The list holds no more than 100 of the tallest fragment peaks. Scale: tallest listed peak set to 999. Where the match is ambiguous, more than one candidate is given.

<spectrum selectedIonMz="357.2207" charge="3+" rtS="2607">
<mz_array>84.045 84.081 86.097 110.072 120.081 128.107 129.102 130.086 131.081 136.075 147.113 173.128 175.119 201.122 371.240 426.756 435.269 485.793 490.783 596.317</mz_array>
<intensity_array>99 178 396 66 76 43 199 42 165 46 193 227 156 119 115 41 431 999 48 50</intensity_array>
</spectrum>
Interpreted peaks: 175.12 [y1], 371.24 [y3], 435.27 [y7^2], 485.79 [y8^2], 201.12 [b2], 426.76 [y7-17^2], 173.13 [a2], 84.05 [Imm-Q-17], 86.10 [Imm-L/I]
Peptide candidates:
1. VTQTLRPVR, 0.99
Precursor neutral mass: 1068.640 Da

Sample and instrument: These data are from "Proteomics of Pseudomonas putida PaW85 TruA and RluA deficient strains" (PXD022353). This sample is of Pseudomonas putida KT2440 origin. Sample conditions: strain: PaW85 (KT2440 isogenic); material: whole cells; genotype: truA deletion; medium: M9 glucose + casamino acids; time: mid-log phase. Digestion of the proteins employed trypsin. The instrument used was LTQ Orbitrap XL.